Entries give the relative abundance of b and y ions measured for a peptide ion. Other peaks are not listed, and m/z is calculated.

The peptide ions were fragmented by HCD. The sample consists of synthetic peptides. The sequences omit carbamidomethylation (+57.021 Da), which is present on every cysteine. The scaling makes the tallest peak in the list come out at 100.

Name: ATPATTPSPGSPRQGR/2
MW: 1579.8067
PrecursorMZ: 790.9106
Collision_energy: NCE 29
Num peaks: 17
175.12 8 y1
270.14 8 b3
341.18 3 b4
360.20 4 y3
442.23 5 b5
519.78 19 y10 2+
543.28 4 b6
570.30 5 y11 2+
613.35 3 y5
620.82 6 y12 2+
704.87 100 y14 2+
755.39 8 y15 2+
854.46 6 y8
1038.54 30 y10
1139.59 8 y11
1240.64 4 y12
1406.70 4 b15

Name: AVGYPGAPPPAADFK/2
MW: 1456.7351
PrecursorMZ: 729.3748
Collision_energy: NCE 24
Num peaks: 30
147.11 1 y1
171.11 10 b2
228.13 19 b3
294.18 4 y2
391.20 24 b4
409.21 1 y3
421.72 5 y8 2+
457.24 1 y9 2+
480.25 1 y4
488.25 2 b5
534.28 83 y11 2+
545.27 2 b6
551.28 1 y5
615.81 4 y12 2+
616.31 21 b7
644.32 1 y13 2+
648.34 1 y6
693.86 1 y14 2+
713.36 1 b8
745.39 3 y7
810.41 1 b9
842.44 49 y8
913.48 3 y9
970.50 7 y10
978.50 1 b11
1049.54 1 b12
1067.55 100 y11
1164.57 1 b13
1287.64 2 y13
1311.64 1 b14

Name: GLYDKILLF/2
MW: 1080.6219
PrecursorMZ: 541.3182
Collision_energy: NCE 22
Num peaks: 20
166.09 100 y1
171.11 32 b2
279.17 41 y2
289.15 2 b5 2+
334.18 7 b3
345.69 1 b6 2+
392.25 4 y3
402.24 6 b7 2+
449.20 4 b4
456.27 39 y7 2+
458.78 17 b8 2+
505.34 1 y4
512.81 2 y8 2+
577.30 3 b5
633.43 3 y5
690.38 15 b6
748.46 27 y6
803.47 73 b7
911.52 74 y7
916.55 96 b8

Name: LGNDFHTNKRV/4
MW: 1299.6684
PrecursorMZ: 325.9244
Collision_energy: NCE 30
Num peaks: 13
118.09 16 y1
171.11 6 b2
258.67 4 y4 2+
274.19 19 y2
301.17 12 y7 3+
309.19 27 y5 2+
377.72 92 y6 2+
402.28 19 y3
451.25 42 y7 2+
508.77 45 y8 2+
516.33 32 y4
617.37 100 y5
754.43 21 y6

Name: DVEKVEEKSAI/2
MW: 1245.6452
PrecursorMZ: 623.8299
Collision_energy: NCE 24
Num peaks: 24
132.10 10 y1
203.14 15 y2
215.10 39 b2
290.17 15 y3
344.15 21 b3
418.27 12 y4
452.26 23 y8 2+
472.24 9 b4
479.25 8 b8 2+
516.78 51 y9 2+
522.76 37 b9 2+
547.31 20 y5
558.28 100 b10 2+
566.32 37 y10 2+
571.31 37 b5
676.35 35 y6
700.35 22 b6
775.42 47 y7
829.39 22 b7
903.51 19 y8
957.49 28 b8
1032.56 13 y9
1044.52 7 b9
1115.56 3 b10

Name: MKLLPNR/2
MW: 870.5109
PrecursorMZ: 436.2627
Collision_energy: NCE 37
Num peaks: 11
175.12 22 y1
250.15 1 y4 2+
260.14 10 b2
289.16 2 y2
370.74 3 y6 2+
373.23 13 b3
386.21 56 y3
486.31 1 b4
499.30 47 y4
612.38 100 y5
740.48 14 y6

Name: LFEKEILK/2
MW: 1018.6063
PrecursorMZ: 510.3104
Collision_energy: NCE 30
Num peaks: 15
147.11 30 y1
260.20 11 y2
261.16 30 b2
373.28 9 y3
380.23 5 y6 2+
390.20 5 b3
453.77 75 y7 2+
502.32 13 y4
518.30 4 b4
630.42 30 y5
647.34 21 b5
759.46 100 y6
760.42 36 b6
873.51 16 b7
906.53 51 y7

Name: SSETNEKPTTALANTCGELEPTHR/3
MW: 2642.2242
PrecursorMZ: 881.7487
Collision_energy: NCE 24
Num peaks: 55
175.07 3 b2
175.12 16 y1
304.11 5 b3
312.18 6 y2
376.71 5 y6 2+
405.16 6 b4
413.23 2 y3
441.23 1 y7 2+
469.74 7 y8 2+
487.72 1 b9 2+
510.28 100 y4
519.20 4 b5
538.25 2 b10 2+
549.75 18 y9 2+
573.77 15 b11 2+
600.28 23 y10 2+
630.31 14 b12 2+
639.32 38 y5
648.25 20 b6
657.30 26 y11 2+
665.83 13 b13 2+
692.82 21 y12 2+
722.85 11 b14 2+
749.36 10 y13 2+
752.40 35 y6
773.37 35 b15 2+
776.34 13 b7
784.88 4 y14 2+
835.40 4 y15 2+
853.39 6 b16 2+
873.39 6 b8
881.45 42 y7
885.93 3 y16 2+
934.45 36 y17 2+
938.47 53 y8
946.42 14 b18 2+
974.44 4 b9
998.50 15 y18 2+
1002.96 6 b19 2+
1063.02 5 y19 2+
1067.48 16 b20 2+
1075.49 6 b10
1098.50 42 y9
1120.04 8 y20 2+
1146.53 20 b11
1170.57 6 y21 2+
1199.55 22 y10
1235.06 7 b23 2+
1259.61 18 b12
1313.59 22 y11
1330.65 17 b13
1384.63 12 y12
1444.69 7 b14
1497.71 2 y13
1545.74 7 b15

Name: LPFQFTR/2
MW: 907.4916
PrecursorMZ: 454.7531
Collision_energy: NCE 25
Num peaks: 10
175.12 2 y1
211.14 10 b2
276.17 1 y2
349.68 4 y5 2+
358.21 2 b3
398.21 100 y6 2+
423.24 10 y3
551.29 13 y4
698.36 26 y5
795.41 18 y6

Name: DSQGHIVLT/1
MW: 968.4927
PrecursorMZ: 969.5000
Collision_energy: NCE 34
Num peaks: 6
388.15 5 b4
525.21 100 b5
638.29 59 b6
737.36 37 b7
850.44 9 b8
854.47 2 y8

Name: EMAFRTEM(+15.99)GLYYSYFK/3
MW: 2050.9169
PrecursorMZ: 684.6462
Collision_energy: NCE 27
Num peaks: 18
147.11 10 y1
261.09 10 b2
294.18 14 y2
433.20 5 b7 2+
435.71 8 y6 2+
457.24 5 y3
544.28 22 y4
594.28 9 y9 2+
707.34 54 y5
787.37 18 y12 2+
860.91 26 y13 2+
870.40 100 y6
896.42 87 y14 2+
961.94 7 y15 2+
983.49 5 y7
1040.51 18 y8
1069.44 4 b9
1187.54 3 y9

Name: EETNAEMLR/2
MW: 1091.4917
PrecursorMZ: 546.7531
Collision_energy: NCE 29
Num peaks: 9
175.12 40 y1
259.09 33 b2
288.20 33 y2
417.71 5 y7 2+
419.24 86 y3
548.29 94 y4
619.32 92 y5
733.37 65 y6
834.41 100 y7

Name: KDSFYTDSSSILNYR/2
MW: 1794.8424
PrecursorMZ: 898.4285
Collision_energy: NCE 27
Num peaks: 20
175.12 7 y1
244.13 30 b2
331.16 6 b3
338.18 7 y2
452.23 17 y3
478.23 14 b4
565.31 20 y4
641.29 31 b5
742.34 16 b6
765.43 14 y6
852.46 22 y7
857.37 34 b7
939.49 79 y8
944.40 5 b8
1054.52 55 y9
1155.56 100 y10
1318.63 49 y11
1465.70 8 y12
1552.73 19 y13
1667.75 17 y14

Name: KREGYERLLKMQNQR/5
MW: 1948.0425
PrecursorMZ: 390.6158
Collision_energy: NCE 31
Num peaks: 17
175.12 100 y1
303.18 42 y2
382.19 10 b6 2+
382.55 7 b9 3+
417.22 55 y3
439.25 10 y10 3+
459.25 9 y7 2+
460.24 7 b7 2+
471.27 13 b4
493.60 5 y11 3+
512.61 11 y12 3+
516.78 6 b8 2+
545.28 24 y4
549.63 11 b13 3+
573.32 42 b9 2+
637.37 6 b10 2+
676.32 16 y5